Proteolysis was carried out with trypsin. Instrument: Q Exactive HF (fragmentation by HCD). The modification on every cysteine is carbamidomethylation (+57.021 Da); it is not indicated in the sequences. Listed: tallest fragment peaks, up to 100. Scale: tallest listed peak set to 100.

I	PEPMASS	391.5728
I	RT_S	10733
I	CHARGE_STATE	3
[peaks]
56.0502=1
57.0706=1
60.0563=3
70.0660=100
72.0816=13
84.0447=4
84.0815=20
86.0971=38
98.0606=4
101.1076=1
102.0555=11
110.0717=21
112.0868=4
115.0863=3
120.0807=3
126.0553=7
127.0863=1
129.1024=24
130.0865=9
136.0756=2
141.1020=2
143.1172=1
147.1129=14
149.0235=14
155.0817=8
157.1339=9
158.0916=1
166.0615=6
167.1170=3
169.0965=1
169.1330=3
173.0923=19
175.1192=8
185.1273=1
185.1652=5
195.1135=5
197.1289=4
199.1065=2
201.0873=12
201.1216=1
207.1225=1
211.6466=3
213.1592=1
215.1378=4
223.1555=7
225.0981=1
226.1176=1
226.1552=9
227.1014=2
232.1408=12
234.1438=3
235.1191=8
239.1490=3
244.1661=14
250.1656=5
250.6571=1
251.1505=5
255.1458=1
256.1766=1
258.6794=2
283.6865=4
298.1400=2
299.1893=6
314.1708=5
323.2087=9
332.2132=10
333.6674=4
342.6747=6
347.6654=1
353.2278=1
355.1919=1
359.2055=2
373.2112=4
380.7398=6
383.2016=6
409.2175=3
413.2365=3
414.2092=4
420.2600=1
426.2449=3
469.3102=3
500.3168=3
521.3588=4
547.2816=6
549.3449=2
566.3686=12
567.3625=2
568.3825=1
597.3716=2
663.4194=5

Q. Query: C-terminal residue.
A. Lysine, symbol K.

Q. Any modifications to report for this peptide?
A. No reportable modification.

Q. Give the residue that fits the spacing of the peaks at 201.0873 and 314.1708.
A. Observed 113.0835, residue mass 113.0841, matched to leucine or isoleucine (L/I).

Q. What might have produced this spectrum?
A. AEIVPPPPKPK (confident, 99%)

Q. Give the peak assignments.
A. 147.1129 y1; 244.1661 y2; 469.3102 y4; 566.3686 y5; 283.6865 y5++; 663.4194 y6; 332.2132 y6++; 380.7398 y7++; 201.0873 b2; 314.1708 b3; 413.2365 b4; 129.1024 y1-H2O; 130.0865 y1-NH3; 226.1552 y2-H2O; 549.3449 y5-NH3; 173.0923 a2; 167.1170 int(PP-CO); 169.1330 int(VP-CO); 185.1652 int(IV-CO); 195.1135 int(PP); 197.1289 int(VP); 213.1592 int(IV); 323.2087 int(PPK); 420.2600 int(PPPK); 70.0660 imm(P); 72.0816 imm(V); 84.0447 imm(E-H2O); 84.0815 imm(K-NH3); 86.0971 imm(L/I); 101.1076 imm(K); 102.0555 imm(E)

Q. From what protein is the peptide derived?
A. Dihydrolipoamide acetyltransferase component of pyruvate dehydrogenase complex (DBT, A0ABI7YYP4), residues 230 to 240.

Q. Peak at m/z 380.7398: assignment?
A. The peak at m/z 380.7398 is y7++: the last 7 residues (PPPPKPK), charge 2+.

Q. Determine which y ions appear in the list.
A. y1, y2, y4, y5, y6 and y7.

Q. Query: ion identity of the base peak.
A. That peak, m/z 70.0660, is imm(P): the immonium ion of proline.